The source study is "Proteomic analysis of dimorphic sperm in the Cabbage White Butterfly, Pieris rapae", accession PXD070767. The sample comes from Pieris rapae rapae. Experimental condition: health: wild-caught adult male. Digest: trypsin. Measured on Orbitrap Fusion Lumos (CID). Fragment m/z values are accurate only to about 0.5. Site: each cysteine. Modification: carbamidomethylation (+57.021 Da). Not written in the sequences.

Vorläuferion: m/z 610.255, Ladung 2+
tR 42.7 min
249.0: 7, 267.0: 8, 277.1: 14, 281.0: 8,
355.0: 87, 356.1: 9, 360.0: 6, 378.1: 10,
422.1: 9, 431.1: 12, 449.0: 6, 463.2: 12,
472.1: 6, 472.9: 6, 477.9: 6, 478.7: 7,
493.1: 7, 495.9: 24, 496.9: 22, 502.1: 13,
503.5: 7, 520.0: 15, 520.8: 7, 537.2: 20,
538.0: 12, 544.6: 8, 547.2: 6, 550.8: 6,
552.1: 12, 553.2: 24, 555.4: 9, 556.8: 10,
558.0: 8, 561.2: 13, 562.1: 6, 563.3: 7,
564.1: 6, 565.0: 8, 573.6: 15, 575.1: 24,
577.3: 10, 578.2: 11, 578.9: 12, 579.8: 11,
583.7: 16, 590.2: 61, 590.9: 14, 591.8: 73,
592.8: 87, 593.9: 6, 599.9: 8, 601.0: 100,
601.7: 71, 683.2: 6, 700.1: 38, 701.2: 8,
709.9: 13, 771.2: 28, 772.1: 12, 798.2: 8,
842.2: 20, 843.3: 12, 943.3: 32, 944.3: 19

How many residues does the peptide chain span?
The peptide is 10 residues long.

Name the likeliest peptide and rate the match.
FETAAYDSCR [confident]

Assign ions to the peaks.
- 422.1: y3
- 537.2: y4
- 700.1: y5
- 771.2: y6
- 842.2: y7
- 943.3: y8
- 472.1: y8^2+
- 277.1: b2
- 378.1: b3
- 449.0: b4
- 798.2: b7
- 360.0: b3-18
- 431.1: b4-18
- 502.1: b5-18
- 249.0: a2
- 520.0: b5 or y4-17
- 601.0: prec-18^2+
- 701.2: y5 isotope
- 772.1: y6 isotope
- 843.3: y7 isotope
- 944.3: y8 isotope

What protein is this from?
glutamine synthetase (PIBRA_LOCUS12873, A0A9P0U0Q0, Pieris brassicae), residues 326 to 335 (shared; other genes: 2).

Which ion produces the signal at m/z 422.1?
m/z 422.1 corresponds to y3, i.e. the last 3 residues (SCR), charge 1+.

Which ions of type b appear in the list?
b2, b3, b4 and b7.

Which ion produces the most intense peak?
Ion prec-18^2+ is the peak at m/z 601.0: the whole peptide after loss of water.